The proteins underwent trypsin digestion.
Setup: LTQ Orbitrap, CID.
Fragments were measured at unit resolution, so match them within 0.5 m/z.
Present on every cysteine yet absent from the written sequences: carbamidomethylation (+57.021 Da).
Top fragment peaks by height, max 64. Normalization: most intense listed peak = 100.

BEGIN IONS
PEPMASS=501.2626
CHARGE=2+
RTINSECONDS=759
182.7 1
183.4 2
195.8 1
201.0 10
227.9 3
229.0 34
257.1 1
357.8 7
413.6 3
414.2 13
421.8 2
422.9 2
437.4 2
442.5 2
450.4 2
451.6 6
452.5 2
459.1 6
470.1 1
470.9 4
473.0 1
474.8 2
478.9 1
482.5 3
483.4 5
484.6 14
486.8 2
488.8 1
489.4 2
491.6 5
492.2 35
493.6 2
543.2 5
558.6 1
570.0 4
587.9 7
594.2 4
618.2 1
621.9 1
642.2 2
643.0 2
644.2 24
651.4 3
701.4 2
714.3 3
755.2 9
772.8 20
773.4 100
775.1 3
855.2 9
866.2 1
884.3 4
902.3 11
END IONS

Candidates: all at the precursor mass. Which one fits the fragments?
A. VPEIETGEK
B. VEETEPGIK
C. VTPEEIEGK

Best fit: B

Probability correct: 99%
Peak assignments:
mz,ion
414.2,y4
543.2,y5
644.2,y6
773.4,y7
902.3,y8
451.6,y8 2+
229.0,b2
459.1,b4
855.2,b8
755.2,y7-H2O
884.3,y8-H2O
201.0,a2
492.2,parent-H2O 2+